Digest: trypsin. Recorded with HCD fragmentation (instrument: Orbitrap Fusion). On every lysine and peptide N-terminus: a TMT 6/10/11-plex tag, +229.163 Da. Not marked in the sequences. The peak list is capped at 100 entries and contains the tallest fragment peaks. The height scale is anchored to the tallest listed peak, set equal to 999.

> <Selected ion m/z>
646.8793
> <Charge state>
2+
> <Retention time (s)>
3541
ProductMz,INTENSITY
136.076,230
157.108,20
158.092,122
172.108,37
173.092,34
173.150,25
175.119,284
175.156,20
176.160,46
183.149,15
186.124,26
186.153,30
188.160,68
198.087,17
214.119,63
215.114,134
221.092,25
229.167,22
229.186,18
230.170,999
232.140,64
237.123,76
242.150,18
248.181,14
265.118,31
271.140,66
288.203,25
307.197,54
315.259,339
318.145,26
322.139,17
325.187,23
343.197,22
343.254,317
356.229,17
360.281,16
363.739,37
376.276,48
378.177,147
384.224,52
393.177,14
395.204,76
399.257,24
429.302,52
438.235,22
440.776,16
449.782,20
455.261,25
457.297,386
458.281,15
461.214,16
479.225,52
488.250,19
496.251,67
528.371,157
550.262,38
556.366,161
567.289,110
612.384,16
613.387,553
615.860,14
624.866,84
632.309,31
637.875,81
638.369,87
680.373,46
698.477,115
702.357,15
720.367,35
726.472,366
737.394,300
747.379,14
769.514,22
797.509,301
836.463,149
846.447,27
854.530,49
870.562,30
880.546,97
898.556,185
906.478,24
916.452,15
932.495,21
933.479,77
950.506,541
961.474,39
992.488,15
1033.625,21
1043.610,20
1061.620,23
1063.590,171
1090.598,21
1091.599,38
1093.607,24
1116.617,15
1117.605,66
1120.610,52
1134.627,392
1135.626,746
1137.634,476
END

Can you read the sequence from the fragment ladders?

Converting the precursor at m/z 646.8793 (2+) to neutral mass gives 1291.744 Da.

y ladder as read from the C-terminus, with water plus a proton (19.018) as the base:
y1 175.119: +156.101 = R
y2 232.140: +57.021 = G
y3 395.204: +163.064 = Y
y4 496.251: +101.047 = T
y5 567.289: +71.038 = A
y6 680.373: +113.084 = L/I
y7 737.394: +57.021 = G
y8 836.463: +99.069 = V
y9 950.506: +114.043 = N
Interval from the last y ion to the full peptide (MH+): 342.25 = L/I with the terminal +229.16

b-ion ladder, read starting at the N-terminus, from a single proton (1.007):
b1 343.254: +342.247 = L/I with the terminal +229.16
b2 457.297: +114.043 = N
b3 556.366: +99.069 = V
b4 613.387: +57.021 = G
b5 726.472: +113.085 = L/I
b6 797.509: +71.037 = A
b7 898.556: +101.047 = T
b8 1061.620: +163.064 = Y
What remains between the final b ion and the whole peptide (MH+, less water)? 213.12 = a gap that may be G + R, or N + V (this step gives no order)

The matching peptide is INVGIATYGR; 1291.745 Da is its calculated mass. Caveat: nothing in these steps tells L from I.

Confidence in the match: 0.99
Ion assignments:
230.170 intact tag
613.387 b4
950.506 y9
457.297 b2
726.472 b5
315.259 a1
343.254 b1
797.509 b6
737.394 y7
175.119 y1
136.076 Imm-Y
898.556 b7
556.366 b3
528.371 a3
836.463 y8
378.177 y3-NH3
215.114 y2-NH3
158.092 y1-NH3
698.477 a5
567.289 y5
880.546 b7-H2O
638.369 precursor-NH3^2
637.875 precursor-H2O^2
933.479 y9-NH3
237.123 internal TY-CO
395.204 y3
496.251 y4
271.140 internal NVG
232.140 y2
214.119 internal NV
429.302 a2
479.225 y4-NH3
384.224 internal NVGI
680.373 y6
550.262 y5-NH3
720.367 y7-NH3
173.092 internal AT
265.118 internal TY
870.562 a7
186.124 internal NV-CO
221.092 internal YG
1061.620 b8
343.197 internal GIAT
769.514 a6
1033.625 a8
932.495 y9-H2O
1043.610 b8-H2O
157.108 y1-H2O
242.150 internal GIA
322.139 internal TYG
393.177 internal ATYG